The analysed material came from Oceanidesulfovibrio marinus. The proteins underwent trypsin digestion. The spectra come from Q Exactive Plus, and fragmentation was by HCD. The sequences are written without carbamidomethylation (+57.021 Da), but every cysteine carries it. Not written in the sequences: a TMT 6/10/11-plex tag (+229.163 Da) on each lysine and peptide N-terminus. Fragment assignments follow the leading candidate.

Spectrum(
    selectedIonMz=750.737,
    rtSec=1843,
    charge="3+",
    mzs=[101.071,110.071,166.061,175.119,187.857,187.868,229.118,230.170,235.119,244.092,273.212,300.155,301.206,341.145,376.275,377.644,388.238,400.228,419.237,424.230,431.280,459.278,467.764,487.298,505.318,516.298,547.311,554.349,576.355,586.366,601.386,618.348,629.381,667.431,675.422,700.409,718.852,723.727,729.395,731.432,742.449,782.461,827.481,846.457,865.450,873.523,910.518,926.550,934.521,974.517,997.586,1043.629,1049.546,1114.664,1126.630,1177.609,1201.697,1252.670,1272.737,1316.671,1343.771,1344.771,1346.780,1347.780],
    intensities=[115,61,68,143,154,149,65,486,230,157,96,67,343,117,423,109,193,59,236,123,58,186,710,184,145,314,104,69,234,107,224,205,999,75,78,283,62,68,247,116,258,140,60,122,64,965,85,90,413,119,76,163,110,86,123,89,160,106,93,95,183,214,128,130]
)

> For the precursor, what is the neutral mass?
The value is 2249.189 Da, the product of (m/z − 1.00728) and 3.

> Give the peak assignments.
175.119 (y1), 487.298 (y5), 586.366 (y6), 700.409 (y7), 419.237 (y8 2+), 934.521 (y9), 467.764 (y9 2+), 1049.546 (y10), 1177.609 (y11), 547.311 (b3), 618.348 (b4), 731.432 (b5), 846.457 (b6), 974.517 (b7), 1316.671 (b10), 554.349 (b4-CH4SO), 667.431 (b5-CH4SO), 782.461 (b6-CH4SO), 910.518 (b7-CH4SO), 1252.670 (b10-CH4SO), 729.395 (precursor-CH4SO 3+), 300.155 (int. ALD), 341.145 (int. QDP), 101.071 (imm Q), 110.071 (imm H), 230.170 (intact tag)

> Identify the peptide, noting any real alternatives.
M[Oxidation]AVALDQVQDPHNVGALAR, probability 99%
Likely interfering peptide: ASAGLPTVAEK/2 at m/z 751.45, with 376.275 (y1), 388.238 (b2), 459.278 (b3), 505.318 (y2), 516.298 (b4), 576.355 (y3), 629.381 (b5), 675.422 (y4), 827.481 (b7), 873.523 (y6), 926.550 (b8), 997.586 (b9), 1043.629 (y8), 1114.664 (y9), 1126.630 (b10), 1201.697 (y10)